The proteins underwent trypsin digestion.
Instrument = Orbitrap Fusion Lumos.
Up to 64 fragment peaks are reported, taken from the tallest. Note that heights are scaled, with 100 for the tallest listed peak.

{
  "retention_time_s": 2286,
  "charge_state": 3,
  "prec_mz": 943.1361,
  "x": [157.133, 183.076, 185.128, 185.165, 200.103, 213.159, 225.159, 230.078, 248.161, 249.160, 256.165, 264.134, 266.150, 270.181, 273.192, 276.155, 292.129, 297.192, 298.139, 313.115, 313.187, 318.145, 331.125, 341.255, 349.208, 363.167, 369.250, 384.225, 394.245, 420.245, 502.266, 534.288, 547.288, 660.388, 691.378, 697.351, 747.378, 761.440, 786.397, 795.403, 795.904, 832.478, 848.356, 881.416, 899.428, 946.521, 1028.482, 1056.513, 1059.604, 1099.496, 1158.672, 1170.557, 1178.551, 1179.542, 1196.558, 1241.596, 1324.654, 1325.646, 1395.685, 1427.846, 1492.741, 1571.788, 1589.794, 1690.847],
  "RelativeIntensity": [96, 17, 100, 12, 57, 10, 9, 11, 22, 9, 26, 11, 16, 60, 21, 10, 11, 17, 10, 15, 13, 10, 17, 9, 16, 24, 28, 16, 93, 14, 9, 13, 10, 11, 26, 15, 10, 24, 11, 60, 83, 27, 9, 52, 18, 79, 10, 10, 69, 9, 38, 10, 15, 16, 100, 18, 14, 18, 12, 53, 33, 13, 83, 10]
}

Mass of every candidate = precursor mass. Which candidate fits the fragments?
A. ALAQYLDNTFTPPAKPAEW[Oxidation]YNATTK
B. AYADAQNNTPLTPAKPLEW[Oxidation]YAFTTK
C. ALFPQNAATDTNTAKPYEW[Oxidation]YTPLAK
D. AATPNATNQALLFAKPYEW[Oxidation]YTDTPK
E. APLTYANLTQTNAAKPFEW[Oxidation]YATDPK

Best fit: A

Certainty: fairly confident
Annotation: 248.161 [y2 +TK], 349.208 [y3 +T], 420.245 [y4 +A], 534.288 [y5 +N], 697.351 [y6 +Y], 899.428 [y7 +W[Oxidation]], 1099.496 [y9 +AE], 1196.558 [y10 +P], 1324.654 [y11 +K], 1395.685 [y12 +A], 1492.741 [y13 +P], 1589.794 [y14 +P], 795.403 [y14 2+], 1690.847 [y15 +T], 185.128 [b2 +AL], 256.165 [b3 +A], 384.225 [b4 +Q], 547.288 [b5 +Y], 881.416 [y7-H2O], 1178.551 [y10-H2O], 1179.542 [y10-NH3], 1571.788 [y14-H2O], 786.397 [y14-H2O 2+], 157.133 [a2], 200.103 [int. AQ], 230.078 [int. DN], 264.134 [int. QY-CO], 266.150 [int. PPA], 292.129 [int. QY], 297.192 [int. PAK], 298.139 [int. PAE], 313.115 [int. DNT-H2O], 313.187 [int. LAQ], 331.125 [int. DNT], 363.167 [int. AQY], 394.245 [int. PPAK], 795.904 [y14 2+ iso1], 1325.646 [y11 iso1]